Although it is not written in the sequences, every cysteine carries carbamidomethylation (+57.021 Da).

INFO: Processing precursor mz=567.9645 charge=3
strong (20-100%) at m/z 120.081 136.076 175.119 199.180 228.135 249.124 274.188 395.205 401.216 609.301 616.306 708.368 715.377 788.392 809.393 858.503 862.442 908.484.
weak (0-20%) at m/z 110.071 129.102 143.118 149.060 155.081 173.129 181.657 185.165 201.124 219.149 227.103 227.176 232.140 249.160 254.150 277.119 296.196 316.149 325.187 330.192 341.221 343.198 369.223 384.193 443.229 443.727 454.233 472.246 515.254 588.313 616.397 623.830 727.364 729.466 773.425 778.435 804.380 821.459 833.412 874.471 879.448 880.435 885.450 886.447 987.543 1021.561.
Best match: VQIVGDDIFVTNPER
P(correct): 99%
Molecular formula: C75H120N20O25
Precursor mass error: -1.0 ppm
Intensity explained: 29%
Cleavages seen: 9 of 14
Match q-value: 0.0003
Source protein: Enolase (eno, P9WNL1)
Position in protein: 305-319
Stretches of unproven order: V1-Q2, V4-D7, P13-E14
Peak assignments:
ion	m/z
y1	175.119
y3	401.216
y4	515.254
y5	616.306
y6	715.377
y7	862.442
b2	228.135
b3	341.221
b7	727.364
y3-NH3	384.193
y4-H2O^2+	249.124
immonium F	120.081
Looks chimeric with: LLSLVVDGYR (2+, m/z 567.83): b2 227.176, y3 395.205, y5 609.301, y6 708.368, y7 821.459, y8 908.484

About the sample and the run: This sample is of Mycobacterium tuberculosis H37Rv origin. Enzyme: trypsin. Note that the instrument was Orbitrap Eclipse.